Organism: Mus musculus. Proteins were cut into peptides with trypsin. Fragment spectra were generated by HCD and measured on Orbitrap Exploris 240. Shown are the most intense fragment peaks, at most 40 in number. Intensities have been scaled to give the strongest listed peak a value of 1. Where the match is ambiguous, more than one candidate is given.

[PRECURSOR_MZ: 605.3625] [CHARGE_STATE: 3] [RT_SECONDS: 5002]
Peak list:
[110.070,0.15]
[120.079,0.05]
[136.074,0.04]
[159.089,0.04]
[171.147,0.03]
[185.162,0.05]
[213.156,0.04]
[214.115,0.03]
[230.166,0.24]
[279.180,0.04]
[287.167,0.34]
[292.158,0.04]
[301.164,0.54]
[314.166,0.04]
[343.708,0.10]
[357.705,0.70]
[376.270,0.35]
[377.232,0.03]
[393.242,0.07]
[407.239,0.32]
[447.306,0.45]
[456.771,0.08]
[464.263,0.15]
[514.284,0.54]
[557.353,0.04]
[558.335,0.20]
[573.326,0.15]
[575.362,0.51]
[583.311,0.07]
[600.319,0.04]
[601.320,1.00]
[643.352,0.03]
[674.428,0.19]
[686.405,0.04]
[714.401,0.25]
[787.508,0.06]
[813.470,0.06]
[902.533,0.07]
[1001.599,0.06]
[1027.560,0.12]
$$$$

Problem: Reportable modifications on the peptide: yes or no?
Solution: Yep: a TMT 6/10/11-plex tag on the N-terminus and a TMT 6/10/11-plex tag on K12.

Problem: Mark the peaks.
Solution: immonium H at 110.070; immonium F at 120.079; internal LV-CO at 185.162; internal LV at 213.156; tag ion at 230.166; b3-H2O++ at 292.158; b3++ at 301.164; internal VVD at 314.166; b4++ at 357.705; y1 at 376.270; b1 at 377.232; b5++ at 407.239; y2 at 447.306; b6++ at 456.771; b2 at 464.263; b7++ at 514.284; y3-H2O at 557.353; y3-NH3 at 558.335; a3 at 573.326; y3 at 575.362; b3-H2O at 583.311; b3 at 601.320; y4 at 674.428; a4 at 686.405; b4 at 714.401; y5 at 787.508; b5 at 813.470; y6 at 902.533; y7 at 1001.599; b7 at 1027.560

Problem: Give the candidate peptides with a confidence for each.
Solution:
1. (tmt)-FSHLVVDLVQAK(tmt): 99%

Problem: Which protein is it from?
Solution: Semaphorin-5B (Sema5b, Q60519), residues 413 to 424.

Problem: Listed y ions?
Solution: y1, y2, y3, y4, y5, y6 and y7.